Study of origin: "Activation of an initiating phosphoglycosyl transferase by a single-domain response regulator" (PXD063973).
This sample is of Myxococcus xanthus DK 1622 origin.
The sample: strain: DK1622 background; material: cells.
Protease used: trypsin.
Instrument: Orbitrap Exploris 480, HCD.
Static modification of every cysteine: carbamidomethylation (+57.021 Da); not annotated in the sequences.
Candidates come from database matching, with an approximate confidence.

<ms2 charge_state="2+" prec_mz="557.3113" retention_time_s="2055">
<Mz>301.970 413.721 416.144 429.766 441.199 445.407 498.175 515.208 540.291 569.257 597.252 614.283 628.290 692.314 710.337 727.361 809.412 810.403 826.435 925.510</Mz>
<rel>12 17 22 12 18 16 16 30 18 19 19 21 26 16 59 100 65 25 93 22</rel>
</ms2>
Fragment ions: 416.14 -> int(NEGD), 498.18 -> b5-NH3, 515.21 -> b5, 597.25 -> b6-NH3, 614.28 -> b6, 710.34 -> b7-NH3, 727.36 -> b7, 809.41 -> b8-NH3, 826.44 -> b8, 925.51 -> b9
Peptide call: VNEGDVLVVLG, probability 99%
PTMs: none
Cleavages seen: 5 of 10
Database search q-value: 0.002
Species: Myxococcus xanthus
Specificity: one end was not made by the enzyme
Residues whose order the peaks leave open: V1-D5, L10-G11